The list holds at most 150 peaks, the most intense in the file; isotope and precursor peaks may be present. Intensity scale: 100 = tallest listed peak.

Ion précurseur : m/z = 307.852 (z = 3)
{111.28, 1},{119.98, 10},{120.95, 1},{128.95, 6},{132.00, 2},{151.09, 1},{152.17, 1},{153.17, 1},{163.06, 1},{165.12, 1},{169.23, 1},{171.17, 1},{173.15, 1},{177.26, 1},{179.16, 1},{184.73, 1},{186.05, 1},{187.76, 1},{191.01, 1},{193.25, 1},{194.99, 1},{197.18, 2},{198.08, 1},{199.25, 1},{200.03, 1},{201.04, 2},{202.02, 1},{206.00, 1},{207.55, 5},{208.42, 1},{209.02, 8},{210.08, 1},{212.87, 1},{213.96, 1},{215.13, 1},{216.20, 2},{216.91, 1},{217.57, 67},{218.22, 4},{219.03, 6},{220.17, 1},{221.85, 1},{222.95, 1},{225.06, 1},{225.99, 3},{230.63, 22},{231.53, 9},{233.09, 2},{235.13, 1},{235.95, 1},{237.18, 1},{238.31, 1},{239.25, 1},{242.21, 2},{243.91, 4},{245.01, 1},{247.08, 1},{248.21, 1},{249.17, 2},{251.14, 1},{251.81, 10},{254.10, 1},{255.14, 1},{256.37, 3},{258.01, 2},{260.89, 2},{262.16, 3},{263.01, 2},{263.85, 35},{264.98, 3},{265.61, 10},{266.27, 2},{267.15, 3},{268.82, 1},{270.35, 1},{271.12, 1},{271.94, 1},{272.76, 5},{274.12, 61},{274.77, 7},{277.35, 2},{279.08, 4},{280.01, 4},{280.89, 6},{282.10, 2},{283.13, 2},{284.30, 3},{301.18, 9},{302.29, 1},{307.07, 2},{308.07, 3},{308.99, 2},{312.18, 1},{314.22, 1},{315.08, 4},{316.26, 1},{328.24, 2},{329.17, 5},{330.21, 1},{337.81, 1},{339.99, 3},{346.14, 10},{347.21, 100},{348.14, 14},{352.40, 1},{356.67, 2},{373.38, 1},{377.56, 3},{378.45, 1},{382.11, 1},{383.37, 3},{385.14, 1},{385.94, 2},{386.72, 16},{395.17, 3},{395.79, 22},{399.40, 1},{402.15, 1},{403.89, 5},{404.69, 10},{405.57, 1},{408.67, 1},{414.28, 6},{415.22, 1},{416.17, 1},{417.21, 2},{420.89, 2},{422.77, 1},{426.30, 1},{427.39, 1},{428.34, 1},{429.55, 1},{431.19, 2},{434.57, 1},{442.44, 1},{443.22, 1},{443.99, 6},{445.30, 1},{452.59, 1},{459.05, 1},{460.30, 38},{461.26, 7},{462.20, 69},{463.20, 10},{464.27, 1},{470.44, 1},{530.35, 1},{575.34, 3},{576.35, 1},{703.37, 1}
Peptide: DKAFIKSL (99%)
Elemental formula: C43H72N10O12 | Calculated monoisotopic mass: 920.5331 Da | Intensity explained: 42% | Bond coverage: 6 of 7 | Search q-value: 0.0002 | Precursor neutral mass: 920.534 Da | Order taken from the database: K2-A3
Fragment matches:
219.03,y2
347.21,y3
460.30,y4
230.63,y4++
403.89,y7++
315.08,b3
462.20,b4
575.34,b5
395.79,b7++
329.17,y3-H2O
386.72,b7-H2O++
119.98,immonium F
461.26,y4 M+1
463.20,b4 M+1
576.35,b5 M+1

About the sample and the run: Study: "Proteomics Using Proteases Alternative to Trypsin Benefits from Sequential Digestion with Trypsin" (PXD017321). In terms of species, the sample is from Schizosaccharomyces pombe OY26. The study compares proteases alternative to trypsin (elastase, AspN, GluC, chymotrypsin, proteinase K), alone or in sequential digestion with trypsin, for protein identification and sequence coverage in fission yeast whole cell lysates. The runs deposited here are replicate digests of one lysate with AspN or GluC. The sample: strain: oy26; material: whole cell lysate; extract: in-gel digest with AspN. The digest was prepared with Asp-N. Note that the data were acquired on LTQ Orbitrap Elite with CID fragmentation. Low-resolution MS/MS; allow 0.5 m/z on fragment masses.